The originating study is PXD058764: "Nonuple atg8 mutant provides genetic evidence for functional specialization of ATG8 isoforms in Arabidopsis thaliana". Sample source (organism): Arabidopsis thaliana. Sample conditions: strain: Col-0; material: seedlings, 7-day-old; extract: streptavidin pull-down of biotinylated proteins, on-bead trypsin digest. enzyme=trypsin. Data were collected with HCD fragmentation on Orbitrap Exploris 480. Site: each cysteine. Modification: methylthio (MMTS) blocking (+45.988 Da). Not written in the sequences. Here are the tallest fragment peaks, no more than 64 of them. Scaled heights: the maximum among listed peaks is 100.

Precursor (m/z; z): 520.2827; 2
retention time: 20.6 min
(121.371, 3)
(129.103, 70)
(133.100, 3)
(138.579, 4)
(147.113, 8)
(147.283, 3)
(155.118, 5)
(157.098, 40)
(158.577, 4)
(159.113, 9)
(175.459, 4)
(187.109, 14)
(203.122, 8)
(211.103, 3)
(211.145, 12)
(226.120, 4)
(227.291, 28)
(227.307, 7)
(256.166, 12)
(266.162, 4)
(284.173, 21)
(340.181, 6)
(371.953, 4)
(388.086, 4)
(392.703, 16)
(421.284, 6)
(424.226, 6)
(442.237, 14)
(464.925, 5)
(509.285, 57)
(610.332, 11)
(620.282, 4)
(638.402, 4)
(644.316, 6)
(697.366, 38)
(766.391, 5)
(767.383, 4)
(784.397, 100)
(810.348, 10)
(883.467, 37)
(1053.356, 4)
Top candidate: GVVSSTPQHK
Confidence: near certain, 99%
Mods: none
Chemical formula: C44H74N14O15
Calculated mass: 1038.5458 Da
Mass error: +4.8 ppm
Bonds covered: 7 of 9
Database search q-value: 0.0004
Stretches of unproven order: G1-V2, P7-Q8
Fragment ions:
(121.371, 3) = ?
(129.103, 70) = a2
(133.100, 3) = ?
(138.579, 4) = ?
(147.113, 8) = y1
(147.283, 3) = ?
(155.118, 5) = ?
(157.098, 40) = b2
(158.577, 4) = ?
(159.113, 9) = int VS-CO
(175.459, 4) = ?
(187.109, 14) = int VS
(203.122, 8) = ?
(211.103, 3) = ?
(211.145, 12) = ?
(226.120, 4) = int PQ
(227.291, 28) = ?
(227.307, 7) = ?
(256.166, 12) = b3
(266.162, 4) = y2-H2O
(284.173, 21) = y2
(340.181, 6) = y6-H2O++
(371.953, 4) = ?
(388.086, 4) = ?
(392.703, 16) = y7++
(421.284, 6) = ?
(424.226, 6) = ?
(442.237, 14) = y8++
(464.925, 5) = ?
(509.285, 57) = y4
(610.332, 11) = y5
(620.282, 4) = ?
(638.402, 4) = ?
(644.316, 6) = ?
(697.366, 38) = y6
(766.391, 5) = y7-H2O
(767.383, 4) = ?
(784.397, 100) = y7
(810.348, 10) = ?
(883.467, 37) = y8
(1053.356, 4) = ?